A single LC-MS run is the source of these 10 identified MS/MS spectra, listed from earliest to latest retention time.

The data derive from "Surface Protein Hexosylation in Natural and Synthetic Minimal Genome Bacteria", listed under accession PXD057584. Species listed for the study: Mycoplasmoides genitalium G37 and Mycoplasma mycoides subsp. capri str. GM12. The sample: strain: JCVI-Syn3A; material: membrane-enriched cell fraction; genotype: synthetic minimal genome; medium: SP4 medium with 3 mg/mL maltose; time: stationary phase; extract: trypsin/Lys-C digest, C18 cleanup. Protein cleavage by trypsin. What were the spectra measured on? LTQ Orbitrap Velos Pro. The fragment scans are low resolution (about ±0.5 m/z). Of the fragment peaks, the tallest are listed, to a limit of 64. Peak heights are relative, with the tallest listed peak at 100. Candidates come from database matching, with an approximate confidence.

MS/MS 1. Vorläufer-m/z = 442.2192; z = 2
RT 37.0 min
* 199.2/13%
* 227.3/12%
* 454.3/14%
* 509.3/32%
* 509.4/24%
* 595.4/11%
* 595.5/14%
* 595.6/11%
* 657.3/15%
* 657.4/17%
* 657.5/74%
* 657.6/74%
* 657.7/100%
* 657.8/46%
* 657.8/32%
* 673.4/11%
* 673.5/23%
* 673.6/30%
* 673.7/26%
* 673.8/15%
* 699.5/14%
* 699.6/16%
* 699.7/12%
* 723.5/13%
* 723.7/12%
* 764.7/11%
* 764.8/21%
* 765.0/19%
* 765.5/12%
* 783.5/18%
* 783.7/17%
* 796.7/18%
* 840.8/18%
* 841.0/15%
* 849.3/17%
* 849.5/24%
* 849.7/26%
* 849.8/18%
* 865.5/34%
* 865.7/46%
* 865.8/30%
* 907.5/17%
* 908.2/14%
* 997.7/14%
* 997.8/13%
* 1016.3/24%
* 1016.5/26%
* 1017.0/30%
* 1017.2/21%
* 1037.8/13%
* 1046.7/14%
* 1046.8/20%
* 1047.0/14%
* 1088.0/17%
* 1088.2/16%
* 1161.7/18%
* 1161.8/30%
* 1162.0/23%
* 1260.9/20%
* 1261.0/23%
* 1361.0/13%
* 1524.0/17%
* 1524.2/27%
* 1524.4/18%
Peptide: SPGAYFNK (prob. 0.90)
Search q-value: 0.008
From protein: DNA-directed RNA polymerase subunit beta (rpoB, Q6MRX6)
Identified fragments:
699.5: y6

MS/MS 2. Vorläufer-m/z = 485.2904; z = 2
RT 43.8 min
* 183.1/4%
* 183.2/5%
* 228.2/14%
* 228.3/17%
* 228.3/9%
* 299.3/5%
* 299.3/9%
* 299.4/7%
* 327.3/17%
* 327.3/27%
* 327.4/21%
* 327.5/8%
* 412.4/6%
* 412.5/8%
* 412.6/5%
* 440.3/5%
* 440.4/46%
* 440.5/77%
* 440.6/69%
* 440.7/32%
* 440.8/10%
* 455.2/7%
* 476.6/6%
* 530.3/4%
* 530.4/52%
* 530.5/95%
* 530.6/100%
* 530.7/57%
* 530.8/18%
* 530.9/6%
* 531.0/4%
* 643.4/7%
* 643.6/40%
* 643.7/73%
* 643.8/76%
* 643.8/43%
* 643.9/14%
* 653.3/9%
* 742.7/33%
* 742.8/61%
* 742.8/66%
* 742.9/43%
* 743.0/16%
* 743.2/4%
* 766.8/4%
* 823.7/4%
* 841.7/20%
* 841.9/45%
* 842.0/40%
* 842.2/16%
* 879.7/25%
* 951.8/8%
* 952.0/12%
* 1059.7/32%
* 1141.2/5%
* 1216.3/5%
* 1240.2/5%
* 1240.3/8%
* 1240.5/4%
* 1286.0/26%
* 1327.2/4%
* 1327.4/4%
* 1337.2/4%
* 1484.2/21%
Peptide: GAVVLPAGTGK (prob. 0.90)
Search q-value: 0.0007
From protein: Large ribosomal subunit protein uL1 (rplA, Q6MRY7)
Identified fragments:
530.6: y6
440.5: b5
643.8: y7
742.8: y8
841.9: y9
327.3: b4
228.3: b3
299.3: a4
476.6: precursor-H2O^2
766.8: b9

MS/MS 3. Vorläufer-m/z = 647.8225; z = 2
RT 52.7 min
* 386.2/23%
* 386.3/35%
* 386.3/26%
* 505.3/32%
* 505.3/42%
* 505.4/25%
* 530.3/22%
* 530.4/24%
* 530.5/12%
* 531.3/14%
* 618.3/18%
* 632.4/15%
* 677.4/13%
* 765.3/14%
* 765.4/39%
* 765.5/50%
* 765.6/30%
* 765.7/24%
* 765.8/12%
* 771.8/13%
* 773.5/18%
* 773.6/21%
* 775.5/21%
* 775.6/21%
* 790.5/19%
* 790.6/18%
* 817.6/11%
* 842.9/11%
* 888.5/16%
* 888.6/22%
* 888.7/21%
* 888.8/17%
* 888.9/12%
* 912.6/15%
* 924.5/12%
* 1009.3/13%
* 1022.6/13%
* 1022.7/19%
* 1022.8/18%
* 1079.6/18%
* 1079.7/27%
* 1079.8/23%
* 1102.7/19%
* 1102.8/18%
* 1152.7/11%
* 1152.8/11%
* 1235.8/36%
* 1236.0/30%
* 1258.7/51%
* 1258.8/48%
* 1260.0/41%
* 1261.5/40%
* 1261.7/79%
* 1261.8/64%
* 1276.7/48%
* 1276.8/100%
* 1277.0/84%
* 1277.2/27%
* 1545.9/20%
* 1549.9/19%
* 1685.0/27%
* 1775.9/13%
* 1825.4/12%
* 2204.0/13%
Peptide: NTSNIFIGSGER (prob. 0.90)
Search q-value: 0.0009
From protein: ATP synthase alpha/beta chain, C terminal domain protein (TS59_0680, A0AAE2EIB3)
Identified fragments:
765.5: y7
505.3: y5
1079.7: y10
530.4: b5
773.6: b7-NH3
1102.7: b11-H2O
790.5: b7
618.3: y6
677.4: b6

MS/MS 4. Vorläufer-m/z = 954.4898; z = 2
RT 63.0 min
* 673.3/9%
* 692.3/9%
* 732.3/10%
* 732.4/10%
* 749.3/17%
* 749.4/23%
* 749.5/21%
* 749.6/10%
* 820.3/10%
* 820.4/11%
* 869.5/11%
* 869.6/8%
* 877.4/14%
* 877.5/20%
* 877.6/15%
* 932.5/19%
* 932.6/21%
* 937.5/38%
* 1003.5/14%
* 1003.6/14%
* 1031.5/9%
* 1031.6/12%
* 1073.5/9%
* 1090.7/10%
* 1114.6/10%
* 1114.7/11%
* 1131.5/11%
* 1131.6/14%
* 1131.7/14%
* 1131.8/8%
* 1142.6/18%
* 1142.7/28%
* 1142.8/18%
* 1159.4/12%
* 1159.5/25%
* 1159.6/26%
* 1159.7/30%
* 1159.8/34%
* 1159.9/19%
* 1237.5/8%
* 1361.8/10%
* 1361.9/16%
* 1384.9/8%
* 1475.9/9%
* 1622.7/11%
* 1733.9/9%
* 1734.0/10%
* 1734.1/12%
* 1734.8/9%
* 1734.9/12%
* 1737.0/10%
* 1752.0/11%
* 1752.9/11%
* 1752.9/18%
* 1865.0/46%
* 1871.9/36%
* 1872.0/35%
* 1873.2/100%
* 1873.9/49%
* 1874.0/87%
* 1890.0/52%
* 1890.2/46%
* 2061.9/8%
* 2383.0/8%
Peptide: REFNVATNVGAPQVSYR (prob. 0.90)
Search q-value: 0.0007
From protein: Elongation factor G (fusA, Q6MU82)
Identified fragments:
1159.8: b11
1142.7: b11-NH3
749.4: y6
932.6: b8
877.5: y8
1361.9: y13
1003.6: a9
1131.7: a11
1734.9: y16-NH3
1734.1: b16
1031.6: b9
820.4: y7
1622.7: y15
1752.0: y16
1752.9: y16+i
732.4: y6-NH3
1090.7: y10
1073.5: y10-NH3
1475.9: y14
1384.9: b13

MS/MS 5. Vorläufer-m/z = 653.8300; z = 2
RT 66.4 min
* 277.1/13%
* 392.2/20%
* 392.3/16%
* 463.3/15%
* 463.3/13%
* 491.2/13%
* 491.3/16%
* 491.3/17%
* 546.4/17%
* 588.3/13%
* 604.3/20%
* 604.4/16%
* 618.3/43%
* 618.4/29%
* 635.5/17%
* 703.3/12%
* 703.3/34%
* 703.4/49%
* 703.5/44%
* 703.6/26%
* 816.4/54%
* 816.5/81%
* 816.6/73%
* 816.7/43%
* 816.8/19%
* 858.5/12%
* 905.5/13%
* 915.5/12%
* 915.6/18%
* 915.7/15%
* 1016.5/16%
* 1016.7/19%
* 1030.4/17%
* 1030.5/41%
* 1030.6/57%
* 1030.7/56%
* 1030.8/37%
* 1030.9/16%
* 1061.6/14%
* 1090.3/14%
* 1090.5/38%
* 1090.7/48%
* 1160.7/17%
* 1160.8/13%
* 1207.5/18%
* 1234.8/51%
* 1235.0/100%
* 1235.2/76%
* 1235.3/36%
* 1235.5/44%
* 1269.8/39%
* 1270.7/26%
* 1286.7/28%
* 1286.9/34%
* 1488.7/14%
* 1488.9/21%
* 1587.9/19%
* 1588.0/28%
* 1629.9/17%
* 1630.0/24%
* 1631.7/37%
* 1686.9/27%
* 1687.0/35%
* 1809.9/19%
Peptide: FEDVLDDQVVK (prob. 0.90)
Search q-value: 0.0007
From protein: Phosphoglycerate kinase (pgk, P62415)
Identified fragments:
816.5: y7
1030.6: y9
703.4: y6
392.2: b3
604.3: b5
915.6: y8
491.3: b4
1160.7: b10
463.3: a4
1061.6: b9
277.1: b2
588.3: y5

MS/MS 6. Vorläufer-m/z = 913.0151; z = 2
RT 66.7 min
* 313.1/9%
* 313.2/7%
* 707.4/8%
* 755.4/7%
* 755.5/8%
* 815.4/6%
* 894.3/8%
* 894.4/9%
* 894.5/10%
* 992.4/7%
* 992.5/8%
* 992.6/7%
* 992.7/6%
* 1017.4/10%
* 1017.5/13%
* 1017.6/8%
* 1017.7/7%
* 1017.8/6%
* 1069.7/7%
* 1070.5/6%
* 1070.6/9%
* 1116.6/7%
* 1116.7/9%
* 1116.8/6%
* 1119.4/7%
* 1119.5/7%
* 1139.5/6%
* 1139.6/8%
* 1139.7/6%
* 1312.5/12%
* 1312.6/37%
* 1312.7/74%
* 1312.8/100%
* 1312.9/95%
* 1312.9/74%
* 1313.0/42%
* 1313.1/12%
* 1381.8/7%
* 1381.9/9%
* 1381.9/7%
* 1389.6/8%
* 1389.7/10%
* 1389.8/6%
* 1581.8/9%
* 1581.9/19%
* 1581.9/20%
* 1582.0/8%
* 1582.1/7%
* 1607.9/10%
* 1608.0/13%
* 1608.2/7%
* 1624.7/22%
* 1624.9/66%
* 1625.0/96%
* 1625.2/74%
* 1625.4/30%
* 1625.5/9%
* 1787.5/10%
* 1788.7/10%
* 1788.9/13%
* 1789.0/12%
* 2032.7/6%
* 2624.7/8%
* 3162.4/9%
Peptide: AEPSKPVVVYGLNQVPK (prob. 0.90)
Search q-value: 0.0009
From protein: Translation initiation factor IF-2 (infB, Q6MTQ0)
Identified fragments:
1312.8: y12
1625.0: y15
1581.9: b15
1608.0: y15-NH3
1017.5: y9
1116.7: y10
1070.6: b10
755.5: y7

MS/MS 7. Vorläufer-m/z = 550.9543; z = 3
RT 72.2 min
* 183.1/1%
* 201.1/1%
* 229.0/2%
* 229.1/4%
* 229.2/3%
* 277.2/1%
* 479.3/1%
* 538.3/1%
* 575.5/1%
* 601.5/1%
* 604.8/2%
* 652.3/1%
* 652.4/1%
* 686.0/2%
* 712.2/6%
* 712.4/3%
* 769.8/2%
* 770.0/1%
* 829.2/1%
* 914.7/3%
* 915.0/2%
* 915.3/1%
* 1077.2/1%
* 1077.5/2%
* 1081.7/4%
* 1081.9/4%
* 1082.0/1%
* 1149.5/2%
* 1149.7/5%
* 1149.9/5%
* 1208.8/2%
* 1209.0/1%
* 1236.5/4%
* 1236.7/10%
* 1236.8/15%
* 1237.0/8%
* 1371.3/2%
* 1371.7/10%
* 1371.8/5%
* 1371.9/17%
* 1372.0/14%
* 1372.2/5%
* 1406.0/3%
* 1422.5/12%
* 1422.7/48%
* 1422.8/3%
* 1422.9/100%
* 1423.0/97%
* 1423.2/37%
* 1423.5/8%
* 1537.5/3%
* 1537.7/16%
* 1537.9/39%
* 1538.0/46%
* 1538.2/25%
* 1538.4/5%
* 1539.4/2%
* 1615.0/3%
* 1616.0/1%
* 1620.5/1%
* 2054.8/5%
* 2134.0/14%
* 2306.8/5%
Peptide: IDWSNQVQEIYKK (prob. 0.90)
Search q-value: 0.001
From protein: DNA-directed RNA polymerase subunit beta (rpoB, Q6MRX6)
Identified fragments:
1422.9: y11
1538.0: y12
1236.8: y10
712.2: y11^2
1149.9: y9
229.1: b2

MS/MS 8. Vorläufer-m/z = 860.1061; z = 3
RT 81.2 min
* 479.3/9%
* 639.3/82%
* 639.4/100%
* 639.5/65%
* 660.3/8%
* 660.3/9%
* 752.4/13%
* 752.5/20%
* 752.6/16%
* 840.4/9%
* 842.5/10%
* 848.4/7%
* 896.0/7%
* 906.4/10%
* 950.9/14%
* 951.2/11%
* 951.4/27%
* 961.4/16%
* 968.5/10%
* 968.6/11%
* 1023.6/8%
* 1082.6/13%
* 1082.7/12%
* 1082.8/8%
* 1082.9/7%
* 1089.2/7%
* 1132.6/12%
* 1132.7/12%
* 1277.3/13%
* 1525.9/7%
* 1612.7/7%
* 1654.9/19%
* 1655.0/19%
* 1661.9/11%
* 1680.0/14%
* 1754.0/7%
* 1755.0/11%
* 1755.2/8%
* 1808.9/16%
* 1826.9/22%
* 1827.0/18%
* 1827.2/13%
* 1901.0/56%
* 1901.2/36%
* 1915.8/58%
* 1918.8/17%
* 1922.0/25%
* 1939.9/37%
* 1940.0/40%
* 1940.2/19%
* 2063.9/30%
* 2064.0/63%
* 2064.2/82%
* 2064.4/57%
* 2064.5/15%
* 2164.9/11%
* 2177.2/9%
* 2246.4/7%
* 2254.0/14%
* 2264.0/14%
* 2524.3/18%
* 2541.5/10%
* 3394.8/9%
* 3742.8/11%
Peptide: EGQSLYFVETDKVNSEIPAPVAGK (prob. 0.90)
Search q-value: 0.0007
From protein: Dihydrolipoamide acetyltransferase component of pyruvate dehydrogenase complex (pdhC, A0AAE2JT52)
Identified fragments:
639.4: y7
2064.2: y19
1901.0: y18
1940.0: b17
1922.0: b17-H2O
1826.9: b16
752.5: y8
1655.0: y16
961.4: b17-H2O^2
1808.9: b16-H2O
2264.0: y21
950.9: y18^2
1082.6: y11
1132.6: y21^2
968.6: y10
906.4: b8-H2O
840.4: b15-H2O^2
2177.2: y20
660.3: b6-H2O
1023.6: y19-H2O^2
1525.9: y15
2246.4: y21-H2O
1089.2: y20^2
1754.0: y17

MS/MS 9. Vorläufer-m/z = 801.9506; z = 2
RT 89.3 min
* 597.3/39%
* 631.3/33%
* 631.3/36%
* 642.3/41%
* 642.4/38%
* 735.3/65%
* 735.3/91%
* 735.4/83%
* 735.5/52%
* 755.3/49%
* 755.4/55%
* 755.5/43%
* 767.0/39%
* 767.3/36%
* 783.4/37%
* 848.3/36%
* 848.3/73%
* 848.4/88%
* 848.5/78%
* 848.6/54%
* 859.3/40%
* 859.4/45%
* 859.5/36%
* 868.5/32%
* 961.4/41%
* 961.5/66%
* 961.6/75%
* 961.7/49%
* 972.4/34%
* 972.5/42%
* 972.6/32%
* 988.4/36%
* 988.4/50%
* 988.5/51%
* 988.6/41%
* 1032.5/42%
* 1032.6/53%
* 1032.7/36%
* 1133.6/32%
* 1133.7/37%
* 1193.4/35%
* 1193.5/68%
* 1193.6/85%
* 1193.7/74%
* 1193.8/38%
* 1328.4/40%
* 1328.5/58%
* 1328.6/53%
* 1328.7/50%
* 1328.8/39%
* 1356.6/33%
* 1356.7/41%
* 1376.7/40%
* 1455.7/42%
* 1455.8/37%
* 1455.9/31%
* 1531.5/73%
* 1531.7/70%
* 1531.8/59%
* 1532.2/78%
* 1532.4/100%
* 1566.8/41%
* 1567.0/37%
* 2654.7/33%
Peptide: LINETAIISVVSSEK (prob. 0.90)
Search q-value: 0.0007
From protein: DAK2 domain fusion YloV family protein (TS59_0528, A0AAE2JSV3)
Identified fragments:
735.3: y7
848.4: y8
961.6: y9
755.4: b7
1032.6: y10
642.3: b6
1376.7: y13
1133.7: y11
868.5: b8

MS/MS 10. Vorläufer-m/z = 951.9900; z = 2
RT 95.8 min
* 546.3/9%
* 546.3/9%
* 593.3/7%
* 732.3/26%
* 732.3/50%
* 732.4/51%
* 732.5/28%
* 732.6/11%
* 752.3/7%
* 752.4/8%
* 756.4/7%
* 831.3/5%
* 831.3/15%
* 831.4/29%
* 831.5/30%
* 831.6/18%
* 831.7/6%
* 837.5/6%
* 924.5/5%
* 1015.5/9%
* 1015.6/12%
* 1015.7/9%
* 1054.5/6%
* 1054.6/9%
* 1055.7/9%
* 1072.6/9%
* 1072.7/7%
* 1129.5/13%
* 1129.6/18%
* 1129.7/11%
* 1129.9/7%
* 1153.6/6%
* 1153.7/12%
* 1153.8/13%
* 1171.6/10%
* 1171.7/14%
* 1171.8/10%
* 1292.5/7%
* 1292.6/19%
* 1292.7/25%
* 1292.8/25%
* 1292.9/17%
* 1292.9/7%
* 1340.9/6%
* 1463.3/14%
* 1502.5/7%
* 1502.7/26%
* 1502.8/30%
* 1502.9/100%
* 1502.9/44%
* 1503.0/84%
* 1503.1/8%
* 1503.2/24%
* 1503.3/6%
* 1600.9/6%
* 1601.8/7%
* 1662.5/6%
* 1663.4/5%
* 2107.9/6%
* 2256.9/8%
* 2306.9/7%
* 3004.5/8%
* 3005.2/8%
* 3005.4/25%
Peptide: ETGLPIYNAIVWQDQR (prob. 0.99)
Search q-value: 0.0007
From protein: Glycerol kinase (glpK, Q6MTY7)
Identified fragments:
1502.9: y12
732.4: y5
831.5: y6
1292.7: y10
1129.6: y9
1171.7: b11
1153.8: b11-H2O
1015.6: y8
546.3: y4
1055.7: b10-NH3
1054.6: b10-H2O
1072.6: b10
1601.8: b14+i
752.3: y12^2
756.4: b7-H2O
593.3: b6-H2O
1600.9: b14
1340.9: b12-NH3